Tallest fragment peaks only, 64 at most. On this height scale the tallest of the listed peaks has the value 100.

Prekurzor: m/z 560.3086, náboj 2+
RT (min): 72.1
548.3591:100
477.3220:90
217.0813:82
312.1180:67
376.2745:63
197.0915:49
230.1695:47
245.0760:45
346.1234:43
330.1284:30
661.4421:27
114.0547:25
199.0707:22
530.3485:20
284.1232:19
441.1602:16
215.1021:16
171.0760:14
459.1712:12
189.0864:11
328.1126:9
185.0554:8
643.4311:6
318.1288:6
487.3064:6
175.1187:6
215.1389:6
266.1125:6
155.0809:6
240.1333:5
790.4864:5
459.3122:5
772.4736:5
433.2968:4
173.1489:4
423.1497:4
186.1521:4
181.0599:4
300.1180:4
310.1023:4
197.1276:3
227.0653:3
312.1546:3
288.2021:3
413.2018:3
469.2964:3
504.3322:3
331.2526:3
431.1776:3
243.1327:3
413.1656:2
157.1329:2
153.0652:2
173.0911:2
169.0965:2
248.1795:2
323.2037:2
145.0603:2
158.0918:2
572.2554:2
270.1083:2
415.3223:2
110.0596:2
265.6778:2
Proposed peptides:
* (ac)-ATDELATK(tmt) (0.99)
Explained intensity: 85%; Bond coverage: 7 of 7; Protein match: EF-hand domain-containing protein D2 (EFHD2, Q96C19); Position in protein: 2-9; Organism: Homo sapiens; Precursor neutral mass: 1118.603 Da
Peak annotations: 376.27 is y1 | 477.32 is y2 | 548.36 is y3 | 661.44 is y4 | 790.49 is y5 | 114.05 is b1 | 215.10 is b2 | 330.13 is b3 | 459.17 is b4 | 572.26 is b5 | 459.31 is y2-H2O | 530.35 is y3-H2O | 643.43 is y4-H2O | 772.47 is y5-H2O | 197.09 is b2-H2O | 312.12 is b3-H2O | 441.16 is b4-H2O | 431.18 is a4 | 155.08 is internal-AT-H2O | 173.09 is internal-AT | 189.09 is internal-TD-CO | 199.07 is internal-TD-H2O | 215.14 is internal-EL-CO | 217.08 is internal-TD | 227.07 is internal-DE-H2O | 243.13 is internal-EL | 245.08 is internal-DE | 328.11 is internal-TDE-H2O | 346.12 is internal-TDE | 230.17 is tag ion

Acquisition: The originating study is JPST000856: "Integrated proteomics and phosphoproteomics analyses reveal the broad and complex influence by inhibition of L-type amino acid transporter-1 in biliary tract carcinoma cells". Species of origin: Homo sapiens. Experimental condition: strain: HuCCT1; material: biliary tract cancer cells; extract: whole proteome. Digest: trypsin. Measurements were performed with Q Exactive as the instrument.